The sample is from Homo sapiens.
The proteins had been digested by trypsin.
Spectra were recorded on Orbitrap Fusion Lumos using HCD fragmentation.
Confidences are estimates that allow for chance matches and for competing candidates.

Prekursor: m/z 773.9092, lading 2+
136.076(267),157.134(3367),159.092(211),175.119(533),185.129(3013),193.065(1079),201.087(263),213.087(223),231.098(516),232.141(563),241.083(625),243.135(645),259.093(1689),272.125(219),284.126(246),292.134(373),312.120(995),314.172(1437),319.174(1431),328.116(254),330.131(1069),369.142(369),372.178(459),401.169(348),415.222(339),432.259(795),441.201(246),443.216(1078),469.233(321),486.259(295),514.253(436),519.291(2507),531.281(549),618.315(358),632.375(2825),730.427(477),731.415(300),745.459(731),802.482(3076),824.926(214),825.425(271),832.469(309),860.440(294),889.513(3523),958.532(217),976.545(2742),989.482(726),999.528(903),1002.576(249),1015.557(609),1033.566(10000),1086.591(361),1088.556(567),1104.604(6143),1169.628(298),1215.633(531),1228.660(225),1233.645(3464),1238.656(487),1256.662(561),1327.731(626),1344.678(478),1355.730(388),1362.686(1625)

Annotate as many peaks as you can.
157.13 (a2); 175.12 (y1); 185.13 (b2); 201.09 (internal EA); 231.10 (internal EE-CO); 232.14 (y2); 241.08 (internal EE-H2O); 243.14 (internal LE); 259.09 (internal EE); 312.12 (internal EEA-H2O); 314.17 (b3); 319.17 (y3); 330.13 (internal EEA); 372.18 (internal LEE); 415.22 (a4); 432.26 (y4); 443.22 (b4); 486.26 (a5); 514.25 (b5); 519.29 (y5); 632.38 (y6); 745.46 (y7); 802.48 (y8); 889.51 (y9); 958.53 (y10-H2O); 976.55 (y10); 1015.56 (y11-H2O); 1033.57 (y11); 1086.59 (y12-H2O); 1104.60 (y12); 1215.63 (y13-H2O); 1233.65 (y13); 1344.68 (y14-H2O); 1362.69 (y14)

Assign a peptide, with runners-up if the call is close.
ALEEAGSSGILSLSGR - 99%

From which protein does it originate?
Leucine-rich repeat and calponin homology domain-containing protein 2 (LRCH2, Q5VUJ6), residues 83 to 98.

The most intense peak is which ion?
The annotation at m/z 1033.566 is y11, which stands for the last 11 residues (GSSGILSLSGR), charge 1+.

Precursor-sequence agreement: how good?
The theoretical value, m/z 773.9072, yields a relative error of +2.6 ppm.